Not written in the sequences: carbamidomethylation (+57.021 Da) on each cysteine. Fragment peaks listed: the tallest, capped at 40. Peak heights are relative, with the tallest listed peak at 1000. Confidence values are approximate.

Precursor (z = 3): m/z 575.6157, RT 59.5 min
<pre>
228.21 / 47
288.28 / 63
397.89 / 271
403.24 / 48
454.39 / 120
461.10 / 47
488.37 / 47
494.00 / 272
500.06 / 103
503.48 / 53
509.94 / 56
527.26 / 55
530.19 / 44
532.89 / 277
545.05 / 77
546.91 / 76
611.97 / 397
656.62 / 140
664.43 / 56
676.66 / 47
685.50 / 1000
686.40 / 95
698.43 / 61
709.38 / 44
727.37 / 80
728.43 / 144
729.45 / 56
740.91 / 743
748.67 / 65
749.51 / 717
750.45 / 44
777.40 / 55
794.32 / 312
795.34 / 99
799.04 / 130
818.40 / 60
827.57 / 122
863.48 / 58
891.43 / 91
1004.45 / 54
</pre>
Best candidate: AGVQFADEIPQNHNGK
Estimated probability: 0.90
Modifications: none
Molecular formula: C74H113N23O25
Precursor error: -1.5 ppm
Matched intensity: 59%
Bond coverage: 7 of 15
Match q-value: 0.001
Protein's organism: Drosophila melanogaster
Neutral mass: 1723.825 Da
Fragment matches: 794.32 y_7, 397.89 y_7++, 454.39 y_8++, 611.97 y_11++, 685.50 y_12++, 749.51 y_13++, 500.06 y_13+++, 799.04 y_14++, 532.89 y_14+++, 827.57 y_15++, 818.40 b_8, 777.40 y_7-NH3, 509.94 y_9-H2O++, 795.34 y_7 isotope

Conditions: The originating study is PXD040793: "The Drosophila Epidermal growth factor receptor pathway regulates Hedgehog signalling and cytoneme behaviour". Organism: Drosophila melanogaster. The digesting enzyme was trypsin. Acquisition details: instrument LTQ Orbitrap Velos, fragmentation CID. Expect fragment mass errors of up to 0.5 m/z.